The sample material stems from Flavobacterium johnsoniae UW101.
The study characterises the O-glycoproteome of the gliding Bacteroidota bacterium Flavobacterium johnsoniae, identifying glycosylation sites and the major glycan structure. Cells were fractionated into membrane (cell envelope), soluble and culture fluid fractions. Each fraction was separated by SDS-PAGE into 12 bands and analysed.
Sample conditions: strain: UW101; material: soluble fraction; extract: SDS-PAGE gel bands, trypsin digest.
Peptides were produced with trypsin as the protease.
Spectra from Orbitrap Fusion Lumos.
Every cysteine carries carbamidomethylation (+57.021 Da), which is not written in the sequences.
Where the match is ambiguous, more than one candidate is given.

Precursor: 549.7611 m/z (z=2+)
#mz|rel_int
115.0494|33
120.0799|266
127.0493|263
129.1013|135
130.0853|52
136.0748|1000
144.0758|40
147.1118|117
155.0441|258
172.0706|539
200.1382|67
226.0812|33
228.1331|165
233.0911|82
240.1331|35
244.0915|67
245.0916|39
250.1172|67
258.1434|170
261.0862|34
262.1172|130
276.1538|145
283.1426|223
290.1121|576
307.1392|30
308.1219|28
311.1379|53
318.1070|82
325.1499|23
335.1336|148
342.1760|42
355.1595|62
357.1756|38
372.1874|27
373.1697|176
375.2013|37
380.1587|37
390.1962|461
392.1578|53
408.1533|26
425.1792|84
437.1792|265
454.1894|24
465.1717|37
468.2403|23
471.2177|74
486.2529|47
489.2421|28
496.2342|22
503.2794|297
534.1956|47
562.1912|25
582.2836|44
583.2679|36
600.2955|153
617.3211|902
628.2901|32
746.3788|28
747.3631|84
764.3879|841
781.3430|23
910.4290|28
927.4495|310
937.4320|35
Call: GNYFNLNEK - 0.99
Mods: none
Elemental formula: C49H71N13O16
Matched intensity: 79%
Bonds covered: 7 of 8
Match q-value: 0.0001
From protein: Uncharacterized protein (Fjoh_1662, A5FJB9)
Assignments: imm F at 120.0799, y1-H2O at 129.1013, y1-NH3 at 130.0853, imm Y at 136.0748, a2 at 144.0758, y1 at 147.1118, b2-NH3 at 155.0441, b2 at 172.0706, int(NL-CO) at 200.1382, int(NE-H2O) at 226.0812, int(NL) at 228.1331, int(NE) at 244.0915, y2-H2O at 258.1434, int(FN) at 262.1172, y2 at 276.1538, int(YF-CO) at 283.1426, a3 at 307.1392, int(YF) at 311.1379, b3-NH3 at 318.1070, b3 at 335.1336, int(NLN) at 342.1760, int(LNE) at 357.1756, y3-H2O at 372.1874, y3-NH3 at 373.1697, int(FNL) at 375.2013, y3 at 390.1962, int(NYF) at 425.1792, b4-NH3 at 465.1717, int(NLNE) at 471.2177, y4-NH3 at 486.2529, int(FNLN) at 489.2421, y4 at 503.2794, y5-NH3 at 600.2955, y5 at 617.3211, y6-H2O at 746.3788, y6-NH3 at 747.3631, y6 at 764.3879, y7-NH3 at 910.4290, y7 at 927.4495